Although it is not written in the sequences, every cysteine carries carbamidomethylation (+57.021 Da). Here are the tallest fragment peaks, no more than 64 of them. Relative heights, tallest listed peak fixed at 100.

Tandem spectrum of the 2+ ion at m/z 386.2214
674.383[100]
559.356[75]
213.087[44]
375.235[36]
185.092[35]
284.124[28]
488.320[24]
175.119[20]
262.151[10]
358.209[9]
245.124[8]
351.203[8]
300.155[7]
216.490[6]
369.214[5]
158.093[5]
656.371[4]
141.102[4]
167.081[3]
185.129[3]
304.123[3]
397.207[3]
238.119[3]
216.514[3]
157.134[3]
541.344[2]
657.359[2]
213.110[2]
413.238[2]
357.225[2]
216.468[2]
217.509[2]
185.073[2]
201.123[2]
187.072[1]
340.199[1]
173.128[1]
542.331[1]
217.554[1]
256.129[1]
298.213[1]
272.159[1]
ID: PDAILSR
Certainty: near certain
Molecular formula: C33H58N10O11
Theoretical neutral mass: 770.4287 Da
Mass error: -0.5 ppm
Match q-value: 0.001
Termini: one end was not made by the enzyme
Residues the ladder does not order: none
Fragment annotation:
674.383 → y6
559.356 → y5
213.087 → b2
375.235 → y3
185.092 → a2
284.124 → b3
488.320 → y4
175.119 → y1
262.151 → y2
358.209 → y3-NH3
245.124 → y2-NH3
300.155 → int(DAI)
369.214 → a4
158.093 → y1-NH3
656.371 → y6-H2O
185.129 → int(AI)
397.207 → b4
157.134 → int(AI-CO)
541.344 → y5-H2O
657.359 → y6-NH3
413.238 → int(DAIL)
357.225 → y3-H2O
201.123 → int(LS)
187.072 → int(DA)
173.128 → int(LS-CO)
542.331 → y5-NH3
256.129 → a3
298.213 → int(AIL)

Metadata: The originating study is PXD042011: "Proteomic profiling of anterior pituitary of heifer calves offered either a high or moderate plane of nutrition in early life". The sample analysed here came from Bos taurus. Experimental condition: material: anterior pituitary; time: 21 weeks of age. Peptides were generated by digestion with trypsin. Instrument = Q Exactive HF; fragmentation = HCD.